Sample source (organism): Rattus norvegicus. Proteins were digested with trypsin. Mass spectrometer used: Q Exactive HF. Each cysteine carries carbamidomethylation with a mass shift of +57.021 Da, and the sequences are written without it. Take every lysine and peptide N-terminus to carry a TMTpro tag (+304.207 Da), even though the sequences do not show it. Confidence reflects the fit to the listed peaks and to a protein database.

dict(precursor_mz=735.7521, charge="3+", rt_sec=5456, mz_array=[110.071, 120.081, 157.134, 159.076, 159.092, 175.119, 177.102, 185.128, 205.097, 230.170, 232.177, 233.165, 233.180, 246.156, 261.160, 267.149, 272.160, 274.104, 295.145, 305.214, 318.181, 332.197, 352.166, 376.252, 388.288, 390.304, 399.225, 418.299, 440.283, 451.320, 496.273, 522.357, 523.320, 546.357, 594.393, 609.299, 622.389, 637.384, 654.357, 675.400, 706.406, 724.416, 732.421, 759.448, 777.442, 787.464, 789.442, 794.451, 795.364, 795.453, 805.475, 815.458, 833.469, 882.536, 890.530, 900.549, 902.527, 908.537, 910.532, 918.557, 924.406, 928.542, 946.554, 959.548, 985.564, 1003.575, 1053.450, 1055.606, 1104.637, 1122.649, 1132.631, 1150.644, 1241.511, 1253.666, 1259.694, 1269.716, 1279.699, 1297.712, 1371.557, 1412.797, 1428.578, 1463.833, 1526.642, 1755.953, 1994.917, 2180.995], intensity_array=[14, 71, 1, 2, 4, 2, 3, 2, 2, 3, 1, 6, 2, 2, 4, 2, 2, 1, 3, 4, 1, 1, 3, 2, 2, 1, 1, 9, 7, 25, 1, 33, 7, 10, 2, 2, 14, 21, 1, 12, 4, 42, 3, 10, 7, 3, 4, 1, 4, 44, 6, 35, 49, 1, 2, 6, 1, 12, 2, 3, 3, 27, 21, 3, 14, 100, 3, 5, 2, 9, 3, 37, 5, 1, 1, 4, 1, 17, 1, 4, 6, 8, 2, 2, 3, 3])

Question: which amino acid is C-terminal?
K = lysine.

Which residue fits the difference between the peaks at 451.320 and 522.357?
gap=71.037; residue=alanine (A); residue mass=71.037

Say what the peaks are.
m/z 120.081: F immonium
m/z 157.134: internal IA-CO
m/z 159.076: internal GT
m/z 177.102: internal GF-CO
m/z 185.128: internal IA
m/z 205.097: internal GF
m/z 233.165: internal FI-CO
m/z 261.160: internal FI
m/z 267.149: internal FF-CO
m/z 272.160: internal GTL
m/z 274.104: internal ASD
m/z 295.145: internal FF
m/z 305.214: intact tag
m/z 318.181: internal LGF
m/z 332.197: internal FIA
m/z 352.166: internal GFF
m/z 390.304: a1
m/z 418.299: b1
m/z 451.320: y1
m/z 522.357: y2
m/z 546.357: b2
m/z 637.384: y3
m/z 675.400: b3
m/z 706.406: y4-H2O
m/z 724.416: y4
m/z 732.421: b4
m/z 777.442: y5-H2O
m/z 795.453: y5
m/z 805.475: a5
m/z 815.458: b5-H2O
m/z 833.469: b5
m/z 890.530: y6-H2O
m/z 908.537: y6
m/z 918.557: a6
m/z 928.542: b6-H2O
m/z 946.554: b6
m/z 985.564: b7-H2O
m/z 1003.575: b7
m/z 1055.606: y7
m/z 1122.649: a8
m/z 1132.631: b8-H2O
m/z 1150.644: b8
m/z 1259.694: y9
m/z 1269.716: a9
m/z 1279.699: b9-H2O
m/z 1297.712: b9
m/z 1463.833: b11-H2O

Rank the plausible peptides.
IQEGTLGFFIASDAK, probability 99%

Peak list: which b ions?
b1, b2, b3, b4, b5, b6, b7, b8 and b9.

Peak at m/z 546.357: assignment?
That's b2 at m/z 546.357, in other words the first 2 residues (IQ), charge 1+.

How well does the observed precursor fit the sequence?
theoretical_mz=735.7519; error=+0.3 ppm.

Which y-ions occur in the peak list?
y1, y2, y3, y4, y5, y6, y7 and y9.